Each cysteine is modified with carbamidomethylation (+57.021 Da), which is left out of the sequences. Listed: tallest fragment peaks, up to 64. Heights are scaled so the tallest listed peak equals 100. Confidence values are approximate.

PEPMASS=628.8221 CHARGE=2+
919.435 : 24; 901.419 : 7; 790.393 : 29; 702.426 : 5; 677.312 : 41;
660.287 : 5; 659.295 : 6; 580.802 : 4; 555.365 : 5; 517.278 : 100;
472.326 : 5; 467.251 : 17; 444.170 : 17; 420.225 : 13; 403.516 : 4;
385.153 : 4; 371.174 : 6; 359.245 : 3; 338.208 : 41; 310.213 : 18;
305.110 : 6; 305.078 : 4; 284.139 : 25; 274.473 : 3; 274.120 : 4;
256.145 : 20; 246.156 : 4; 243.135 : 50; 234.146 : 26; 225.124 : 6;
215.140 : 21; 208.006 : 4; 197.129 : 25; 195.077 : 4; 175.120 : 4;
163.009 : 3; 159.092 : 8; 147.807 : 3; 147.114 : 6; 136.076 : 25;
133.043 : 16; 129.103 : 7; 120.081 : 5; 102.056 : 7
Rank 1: [Gln->pyro-Glu]-QIIELCPWSK (confident)
PTMs: cyclisation to pyroglutamate on the N-terminus
Elemental formula: C58H89N13O16S
Monoisotopic mass: 1255.6271 Da
Explained intensity: 85%
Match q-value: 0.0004
Protein match: Glutamine synthetase (SMACR_07837, A0A8S8ZSJ5)
Position in protein: 347-356
Stretches of unproven order: Q1-I2
Peaks accounted for:
- y1, 147.114
- y2, 234.146
- y3, 420.225
- y4, 517.278
- y5, 677.312
- y6, 790.393
- y7, 919.435
- b2, 225.124
- b3, 338.208
- b4, 467.251
- y1-H2O, 129.103
- y5-H2O, 659.295
- y5-NH3, 660.287
- y7-H2O, 901.419
- a2, 197.129
- a3, 310.213
- internal IE-CO, 215.140
- internal IE, 243.135
- internal PW-CO, 256.145
- internal LC, 274.120
- internal PW, 284.139
- internal LCP, 371.174
- internal CPW, 444.170
- imm E, 102.056
- imm C(cam), 133.043
- imm W, 159.092

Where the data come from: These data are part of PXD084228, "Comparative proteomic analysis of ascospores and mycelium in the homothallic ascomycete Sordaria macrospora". Sample organism: Sordaria macrospora. Sample details: genotype: wild type; medium: SWG medium. The enzyme used for digestion was trypsin. The spectra come from Q Exactive HF, and fragmentation was by HCD.